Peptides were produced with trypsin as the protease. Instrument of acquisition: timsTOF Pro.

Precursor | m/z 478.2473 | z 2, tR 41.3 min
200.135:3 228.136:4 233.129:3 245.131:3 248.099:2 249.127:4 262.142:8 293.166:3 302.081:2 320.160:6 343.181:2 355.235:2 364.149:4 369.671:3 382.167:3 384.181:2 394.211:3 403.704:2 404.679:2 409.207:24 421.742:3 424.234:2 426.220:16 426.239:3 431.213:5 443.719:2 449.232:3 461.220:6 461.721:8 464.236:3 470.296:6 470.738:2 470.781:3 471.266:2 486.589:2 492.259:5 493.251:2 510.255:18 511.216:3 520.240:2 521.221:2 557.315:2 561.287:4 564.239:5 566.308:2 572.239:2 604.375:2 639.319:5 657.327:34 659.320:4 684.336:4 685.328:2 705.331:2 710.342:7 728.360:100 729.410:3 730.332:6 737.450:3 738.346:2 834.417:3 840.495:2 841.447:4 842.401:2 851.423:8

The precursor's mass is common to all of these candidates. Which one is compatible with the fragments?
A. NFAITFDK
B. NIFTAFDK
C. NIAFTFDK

The answer is C.

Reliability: 0.99
What each peak is: a2 (200.135) | b2 (228.136) | y2 (262.142) | y5-18^2 (320.160) | int TFD (364.149) | y3 (409.207) | y4 (510.255) | int FTFD (511.216) | y5-18 (639.319) | y5 (657.327) | y6-18 (710.342) | y6 (728.360) | y7 (841.447)